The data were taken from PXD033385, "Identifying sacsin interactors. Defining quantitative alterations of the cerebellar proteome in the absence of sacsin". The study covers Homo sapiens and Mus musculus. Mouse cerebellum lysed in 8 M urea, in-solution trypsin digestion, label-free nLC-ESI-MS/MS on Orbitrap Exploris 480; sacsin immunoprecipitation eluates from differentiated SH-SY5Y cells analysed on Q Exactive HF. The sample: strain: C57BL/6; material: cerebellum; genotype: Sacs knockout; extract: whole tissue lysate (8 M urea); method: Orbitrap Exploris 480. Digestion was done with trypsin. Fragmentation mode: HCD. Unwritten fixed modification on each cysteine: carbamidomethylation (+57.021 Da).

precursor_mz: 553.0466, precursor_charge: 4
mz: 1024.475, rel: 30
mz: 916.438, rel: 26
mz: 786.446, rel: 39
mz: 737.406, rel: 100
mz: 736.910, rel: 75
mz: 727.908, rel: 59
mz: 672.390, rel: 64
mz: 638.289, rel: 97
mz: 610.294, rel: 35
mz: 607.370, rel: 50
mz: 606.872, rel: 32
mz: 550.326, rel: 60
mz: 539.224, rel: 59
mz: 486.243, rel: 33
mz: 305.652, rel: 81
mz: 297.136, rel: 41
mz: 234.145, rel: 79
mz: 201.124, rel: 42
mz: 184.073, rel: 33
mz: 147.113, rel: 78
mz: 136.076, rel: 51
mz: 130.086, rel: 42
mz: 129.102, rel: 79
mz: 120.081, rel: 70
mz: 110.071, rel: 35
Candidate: SGHEQVVEMLLDRSAPILSK [0.90]
Calculated mass: 2208.1573 Da | Error: +0.0 ppm | Order taken from the database: S1-Q5, L11-L18
Fragment ions: 147.11 y1; 234.15 y2; 550.33 y10 2+; 606.87 y11 2+; 672.39 y12 2+; 736.91 y13 2+; 786.45 y14 2+; 539.22 b5; 638.29 b6; 129.10 y1-H2O; 130.09 y1-NH3; 727.91 y13-H2O 2+; 610.29 a6; 201.12 internal LS; 110.07 Imm-H; 737.41 y13 2+ isotope